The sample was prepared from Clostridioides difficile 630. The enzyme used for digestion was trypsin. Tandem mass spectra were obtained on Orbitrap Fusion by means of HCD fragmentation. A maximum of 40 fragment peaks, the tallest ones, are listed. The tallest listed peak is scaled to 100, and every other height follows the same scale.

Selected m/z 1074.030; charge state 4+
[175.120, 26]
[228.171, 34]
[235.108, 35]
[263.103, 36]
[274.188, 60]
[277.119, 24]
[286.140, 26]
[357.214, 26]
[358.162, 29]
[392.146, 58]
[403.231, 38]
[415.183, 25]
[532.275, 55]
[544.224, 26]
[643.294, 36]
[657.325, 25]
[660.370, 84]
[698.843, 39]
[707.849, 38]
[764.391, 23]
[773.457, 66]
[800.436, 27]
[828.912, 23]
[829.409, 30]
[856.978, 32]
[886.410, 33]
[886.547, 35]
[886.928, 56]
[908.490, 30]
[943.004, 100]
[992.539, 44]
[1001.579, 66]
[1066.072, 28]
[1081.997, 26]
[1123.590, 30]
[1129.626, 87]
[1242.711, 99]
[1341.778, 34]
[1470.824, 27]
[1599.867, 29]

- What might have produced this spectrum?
    VKEETLAHFEETLEDFEDFVGDIEEVLQDIIKEEVR, almost certain

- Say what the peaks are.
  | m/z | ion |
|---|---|
| 943.004 | y16++ |
| 1242.711 | y10+ |
| 1129.626 | y9+ |
| 660.370 | y5+ |
| 773.457 | y6+ |
| 274.188 | y2+ |
| 392.146 | internal-EDF |
| 532.275 | y4+ |
| 992.539 | y17++ |
| 698.843 | b12-H2O++ |
| 707.849 | b12++ |
| 403.231 | y3+ |
| 263.103 | internal-DF |
| 235.108 | internal-DF-CO |
| 886.547 | y7+ |
| 228.171 | b2+ |
| 1341.778 | y11+ |
| 856.978 | y14++ |
| 908.490 | b8+ |
| 829.409 | b14++ isotope |
| 1123.590 | y19++ |
| 1599.867 | y13+ |
| 358.162 | internal-LED |
| 1066.072 | y18++ |
| 1470.824 | y12+ |
| 800.436 | y13++ |
| 1081.997 | b18++ |
| 286.140 | internal-GDI |
| 175.120 | y1+ |
| 357.214 | b3+ |
| 657.325 | b11++ |
| 415.183 | internal-GDIE |
| 277.119 | internal-FE |
| 764.391 | b13++ |
| 828.912 | b14++ |

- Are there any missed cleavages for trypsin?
  The enzyme failed to cut after K2 and K32, giving a count of 2.

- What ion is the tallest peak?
  The signal at m/z 943.004 corresponds to y16++, namely the last 16 residues (GDIEEVLQDIIKEEVR), charge 2+.

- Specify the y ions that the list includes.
  y1, y2, y3, y4, y5, y6, y7, y9, y10, y11, y12, y13, y14, y16, y17, y18 and y19.